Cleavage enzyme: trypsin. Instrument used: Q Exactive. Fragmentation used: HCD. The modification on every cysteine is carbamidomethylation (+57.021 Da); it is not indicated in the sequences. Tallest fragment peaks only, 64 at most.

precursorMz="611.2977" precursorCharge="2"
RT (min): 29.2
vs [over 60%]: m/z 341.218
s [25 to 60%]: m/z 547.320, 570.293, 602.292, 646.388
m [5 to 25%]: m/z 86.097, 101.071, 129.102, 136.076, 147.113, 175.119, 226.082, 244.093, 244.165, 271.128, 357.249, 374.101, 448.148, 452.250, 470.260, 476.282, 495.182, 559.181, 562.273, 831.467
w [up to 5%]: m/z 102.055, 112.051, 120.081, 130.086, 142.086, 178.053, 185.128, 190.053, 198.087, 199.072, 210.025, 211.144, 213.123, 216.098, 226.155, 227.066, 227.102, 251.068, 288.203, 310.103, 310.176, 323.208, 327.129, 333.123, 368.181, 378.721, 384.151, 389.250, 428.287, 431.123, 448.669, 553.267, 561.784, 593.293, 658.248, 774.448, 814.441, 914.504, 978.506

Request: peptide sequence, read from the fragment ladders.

The 2+ precursor ion, m/z 611.2977, has neutral mass 1220.581 Da.

Here is the y series, read from the C-terminus and starting from water plus a proton (19.018):
y1 175.119: +156.101 = R
y2 288.203: +113.084 = L/I
y3 389.250: +101.047 = T
y4 476.282: +87.032 = S
y5 547.320: +71.038 = A
y6 646.388: +99.068 = V
y7 774.448: +128.060 = Q
y8 831.467: +57.019 = G
y9 978.506: +147.039 = M(+15.99)
From the final y ion to the full peptide (MH+): 243.08 = a gap that may be D + Q, or E + N, or G + W (this step gives no order)

The b ladder begins at 1.007 (a proton) and is read from the N-terminus:
b2 244.093: +243.086 = a gap that may be D + Q, or E + N, or G + W (this step gives no order)
b4 448.148: +204.055 = a gap that may be G + M(+15.99) (this step gives no order)

Reading, N- to C-terminus: (243.086 Da)M[+15.9949]GQVASTLR (unresolved stretches are given as masses). I and L are not distinguished.

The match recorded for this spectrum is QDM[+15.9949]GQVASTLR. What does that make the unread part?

243.086 = QD (calculated 243.086)
Whole peptide: calculated 1220.582 Da, measured 1220.581.

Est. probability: 99%
Marked peaks:
86.097  imm(L/I)
101.071  a1
175.119  y1
216.098  a2
226.082  b2-H2O
227.066  b2-NH3
244.093  b2
288.203  y2
327.129  b3-CH4SO
333.123  int. M[+15.9949]GQ
374.101  b3-NH3
378.721  y7-H2O++
384.151  b4-CH4SO
389.250  y3
431.123  b4-NH3
448.148  b4
476.282  y4
547.320  y5
559.181  b5-NH3
602.292  precursor-H2O++
646.388  y6
658.248  b6-NH3
774.448  y7
814.441  y8-NH3
831.467  y8
914.504  y9-CH4SO
978.506  y9